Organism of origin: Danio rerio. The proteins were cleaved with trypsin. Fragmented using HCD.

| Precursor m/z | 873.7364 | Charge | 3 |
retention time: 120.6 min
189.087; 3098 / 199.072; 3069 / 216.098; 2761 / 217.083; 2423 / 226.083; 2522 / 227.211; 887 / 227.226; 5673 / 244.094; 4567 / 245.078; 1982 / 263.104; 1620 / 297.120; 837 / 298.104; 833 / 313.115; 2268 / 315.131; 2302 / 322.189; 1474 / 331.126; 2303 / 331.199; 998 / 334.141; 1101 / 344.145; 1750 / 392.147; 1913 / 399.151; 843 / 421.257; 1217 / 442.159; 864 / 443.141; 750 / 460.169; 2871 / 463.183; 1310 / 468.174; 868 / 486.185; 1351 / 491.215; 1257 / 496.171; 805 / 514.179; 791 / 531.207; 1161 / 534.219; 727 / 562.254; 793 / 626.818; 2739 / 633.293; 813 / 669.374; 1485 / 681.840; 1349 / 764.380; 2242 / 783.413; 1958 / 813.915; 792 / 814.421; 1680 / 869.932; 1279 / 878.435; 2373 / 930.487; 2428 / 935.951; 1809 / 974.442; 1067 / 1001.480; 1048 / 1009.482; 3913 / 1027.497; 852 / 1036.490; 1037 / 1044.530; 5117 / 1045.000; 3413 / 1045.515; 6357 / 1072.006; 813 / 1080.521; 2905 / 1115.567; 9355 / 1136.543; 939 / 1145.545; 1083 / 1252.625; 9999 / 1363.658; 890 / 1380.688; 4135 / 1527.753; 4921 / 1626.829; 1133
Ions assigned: 322.189 (y(2)), 421.257 (y(3)), 669.374 (y(5)), 783.413 (y(6)), 930.487 (y(7)), 1044.530 (y(8)), 1115.567 (y(9)), 1252.625 (y(10)), 626.818 (y(10)(2+)), 1380.688 (y(11)), 1527.753 (y(12)), 764.380 (y(12)(2+)), 1626.829 (y(13)), 813.915 (y(13)(2+)), 878.435 (y(14)(2+)), 935.951 (y(15)(2+)), 1009.482 (y(16)(2+)), 1045.000 (y(17)(2+)), 1080.521 (y(18)(2+)), 217.083 (b(2)), 331.126 (b(3)), 460.169 (b(4)), 531.207 (b(5)), 1027.497 (y(8)-NH3), 1363.658 (y(11)-NH3), 681.840 (y(11)-H2O(2+)), 1036.490 (y(17)-NH3(2+)), 1072.006 (y(18)-NH3(2+)), 199.072 (b(2)-H2O), 313.115 (b(3)-H2O), 442.159 (b(4)-H2O), 443.141 (b(4)-NH3), 514.179 (b(5)-NH3), 189.087 (a(2)), 216.098 (internal TN), 226.083 (internal NE-H2O), 244.094 (internal NE), 245.078 (internal DE), 263.104 (internal FD), 297.120 (internal NEA-H2O), 315.131 (internal NEA), 334.141 (internal AFD), 344.145 (internal DEV), 392.147 (internal FDE), 463.183 (internal AFDE), 491.215 (internal FDEV)
Candidate sequences:
1) DTNEAAFDEVFQHANFNTFVFR	secure, 99%
Modified residues: none
Bond coverage: 18 of 21
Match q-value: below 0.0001
Source protein: Replication protein A 70 kDa DNA-binding subunit (rpa1, Q6NY74)
Protein positions: 537-558
Protein's organism: Danio rerio
Precursor neutral mass: 2618.187 Da
Stretches of unproven order: D1-T2, T18-F19, F21-R22